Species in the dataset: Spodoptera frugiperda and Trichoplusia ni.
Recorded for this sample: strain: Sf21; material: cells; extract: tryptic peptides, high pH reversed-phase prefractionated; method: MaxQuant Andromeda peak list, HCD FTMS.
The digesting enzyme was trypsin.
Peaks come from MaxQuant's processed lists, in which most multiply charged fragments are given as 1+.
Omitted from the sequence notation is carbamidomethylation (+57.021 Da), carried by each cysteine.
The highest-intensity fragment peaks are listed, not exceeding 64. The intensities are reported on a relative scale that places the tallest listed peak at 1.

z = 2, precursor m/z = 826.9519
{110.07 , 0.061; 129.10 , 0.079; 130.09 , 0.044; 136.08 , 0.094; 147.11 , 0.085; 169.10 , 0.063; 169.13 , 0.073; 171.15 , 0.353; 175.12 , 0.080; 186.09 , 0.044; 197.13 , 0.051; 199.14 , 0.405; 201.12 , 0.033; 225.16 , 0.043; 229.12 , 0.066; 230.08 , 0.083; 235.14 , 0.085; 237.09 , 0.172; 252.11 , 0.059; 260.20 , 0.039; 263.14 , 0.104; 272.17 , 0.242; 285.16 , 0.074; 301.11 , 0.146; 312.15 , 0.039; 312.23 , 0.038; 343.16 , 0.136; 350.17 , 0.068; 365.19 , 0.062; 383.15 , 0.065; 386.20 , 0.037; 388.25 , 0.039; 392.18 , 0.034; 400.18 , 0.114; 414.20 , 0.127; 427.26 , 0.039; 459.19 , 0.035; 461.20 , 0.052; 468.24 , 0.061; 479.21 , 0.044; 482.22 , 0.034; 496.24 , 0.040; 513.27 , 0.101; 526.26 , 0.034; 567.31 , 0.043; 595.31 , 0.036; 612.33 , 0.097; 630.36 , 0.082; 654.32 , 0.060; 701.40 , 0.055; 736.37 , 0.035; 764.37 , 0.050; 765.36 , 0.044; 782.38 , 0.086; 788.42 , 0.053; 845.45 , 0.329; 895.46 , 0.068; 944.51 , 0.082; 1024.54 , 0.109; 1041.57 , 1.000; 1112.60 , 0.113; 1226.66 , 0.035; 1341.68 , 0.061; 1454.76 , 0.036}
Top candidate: VVLN(deam)NAPVGSANQQIK, 99%
Calculated monoisotopic mass: 1651.8893 Da; Matched intensity: 65%; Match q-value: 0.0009; Protein: Actin-related protein 2/3 complex subunit 5 (ARPC5, X4YSR2); Order taken from the database: N12-Q13
What each peak is: y10 = 1041.57; b2 = 199.14; a2 = 171.15; y8 = 845.45; int(N(deam)NA) = 301.11; int(LN(deam)N) = 343.16; int(LN(deam)NA) = 414.20; y11 = 1112.60; y10-NH3 = 1024.54; b6 = 612.33; y1 = 147.11; int(N(deam)N) = 230.08; y9 = 944.51; y5 = 630.36; y1-H2O = 129.10; int(PV-CO) = 169.13; int(LN(deam)) = 229.12; int(AP) = 169.10; y13 = 1341.68; y6 = 701.40; y7 = 788.42; int(PV) = 197.13; int(NA) = 186.09; y1-NH3 = 130.09; b4 = 427.26; y3 = 388.25; y2 = 260.20; b3 = 312.23; b6-NH3 = 595.31; y14 = 1454.76; y12 = 1226.66; int(PVGSAN) = 526.26; int(LN(deam)-CO) = 201.12